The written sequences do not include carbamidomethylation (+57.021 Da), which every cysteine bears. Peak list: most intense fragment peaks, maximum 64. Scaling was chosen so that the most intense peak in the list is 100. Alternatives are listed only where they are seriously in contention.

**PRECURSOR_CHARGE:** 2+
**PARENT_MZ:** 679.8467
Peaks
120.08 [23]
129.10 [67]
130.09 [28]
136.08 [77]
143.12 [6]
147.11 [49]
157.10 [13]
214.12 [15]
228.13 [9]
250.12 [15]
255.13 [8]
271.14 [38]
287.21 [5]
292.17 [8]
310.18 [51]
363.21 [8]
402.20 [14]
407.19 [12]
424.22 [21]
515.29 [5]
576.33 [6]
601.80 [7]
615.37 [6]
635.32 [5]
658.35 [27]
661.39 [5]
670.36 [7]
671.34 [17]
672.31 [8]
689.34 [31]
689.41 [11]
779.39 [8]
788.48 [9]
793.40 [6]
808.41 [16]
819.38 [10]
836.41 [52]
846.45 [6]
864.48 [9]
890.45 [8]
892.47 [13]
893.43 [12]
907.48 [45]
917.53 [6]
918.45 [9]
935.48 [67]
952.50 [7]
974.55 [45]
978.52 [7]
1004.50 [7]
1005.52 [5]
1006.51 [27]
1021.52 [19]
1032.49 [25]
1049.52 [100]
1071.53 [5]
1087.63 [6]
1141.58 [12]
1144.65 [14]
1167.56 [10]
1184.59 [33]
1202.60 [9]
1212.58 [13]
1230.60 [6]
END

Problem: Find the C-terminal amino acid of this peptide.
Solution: Residue: lysine (K).

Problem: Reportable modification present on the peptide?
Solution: Yes, namely acetylation on the N-terminus and deamidation on N2.

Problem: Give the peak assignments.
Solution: 147.11 = y(1) +K | 310.18 = y(2) +Y | 424.22 = y(3) +N | 670.36 = y(5) +FV | 271.14 = b(2) +(ac)-LN(deam) | 689.34 = b(5) +FRD | 836.41 = b(6) +F | 935.48 = b(7) +V | 1049.52 = b(8) +N | 1212.58 = b(9) +Y | 129.10 = y(1)-18 | 130.09 = y(1)-17 | 292.17 = y(2)-18 | 407.19 = y(3)-17 | 1071.53 = y(8)-17 | 672.31 = b(5)-17 | 819.38 = b(6)-17 | 918.45 = b(7)-17 | 1032.49 = b(8)-17 | 808.41 = a(6) | 907.48 = a(7) | 1021.52 = a(8) | 1184.59 = a(9) | 671.34 = parent-17^2 | 214.12 = internal VN | 120.08 = immonium F | 136.08 = immonium Y

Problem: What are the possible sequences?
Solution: (ac)-LN(deam)FRDFVNYK, probable

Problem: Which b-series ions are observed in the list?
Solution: b2, b5, b6, b7, b8 and b9.

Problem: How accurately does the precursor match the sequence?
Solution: Error in ppm: +9.0 (calculated m/z 679.8406).

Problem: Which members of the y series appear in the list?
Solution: y1, y2, y3 and y5.

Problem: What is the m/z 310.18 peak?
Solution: m/z 310.18 corresponds to y(2), i.e. the last 2 residues (YK), charge 1+.